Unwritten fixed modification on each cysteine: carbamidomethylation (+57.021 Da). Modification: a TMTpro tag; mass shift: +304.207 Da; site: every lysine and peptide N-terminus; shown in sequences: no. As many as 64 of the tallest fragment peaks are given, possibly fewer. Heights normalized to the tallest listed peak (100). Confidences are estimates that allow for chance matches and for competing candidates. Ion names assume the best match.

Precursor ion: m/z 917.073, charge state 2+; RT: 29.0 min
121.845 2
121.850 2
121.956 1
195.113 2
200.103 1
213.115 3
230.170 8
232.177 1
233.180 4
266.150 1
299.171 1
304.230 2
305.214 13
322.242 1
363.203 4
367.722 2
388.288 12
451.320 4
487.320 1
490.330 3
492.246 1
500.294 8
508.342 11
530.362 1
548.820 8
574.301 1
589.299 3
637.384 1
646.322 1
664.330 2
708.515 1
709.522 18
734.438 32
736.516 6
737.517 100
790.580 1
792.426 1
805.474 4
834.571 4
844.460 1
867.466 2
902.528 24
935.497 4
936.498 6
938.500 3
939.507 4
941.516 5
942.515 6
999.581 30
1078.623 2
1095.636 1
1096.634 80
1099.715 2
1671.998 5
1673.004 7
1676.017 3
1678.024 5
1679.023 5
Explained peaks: y1 at 451.320, y2 at 508.342, y3 at 637.384, y4 at 734.438, y4++ at 367.722, y5 at 805.474, y6 at 902.528, y7 at 999.581, y7++ at 500.294, y8 at 1096.634, y8++ at 548.820, b1 at 737.517, b2 at 834.571, b5 at 1099.715, y2-H2O at 490.330, y8-H2O at 1078.623, a1 at 709.522, PP internal at 195.113, PPA internal at 266.150, PPPA internal at 363.203, PPAPE internal at 492.246, PPPAPE internal at 589.299, tag ion at 305.214
Best match: KPPPAPEGK
ID confidence: 99%
Lower-ranked matches: none close
PTMs: only the fixed ones
Molecular formula: C66[13C]21H144N14[15N]6O21
Calculated monoisotopic mass: 1832.1342 Da
Share of listed intensity explained: 76%
Backbone bonds with an ion: 8 of 8
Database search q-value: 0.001
Source protein: La-related protein 1 (LARP1, Q6PKG0)
Residues: 28-36
Observed mass: 1832.131 Da

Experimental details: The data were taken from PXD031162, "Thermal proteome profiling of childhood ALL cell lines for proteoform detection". The sample material stems from Homo sapiens. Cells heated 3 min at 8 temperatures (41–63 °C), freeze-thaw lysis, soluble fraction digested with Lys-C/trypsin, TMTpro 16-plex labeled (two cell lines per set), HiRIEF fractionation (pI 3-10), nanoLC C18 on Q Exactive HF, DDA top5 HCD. Experimental condition: material: cells; health: childhood B cell precursor acute lymphoblastic leukemia; extract: soluble protein after heat treatment; fraction: 55. The protease here was trypsin. Data were collected with HCD fragmentation on Q Exactive HF.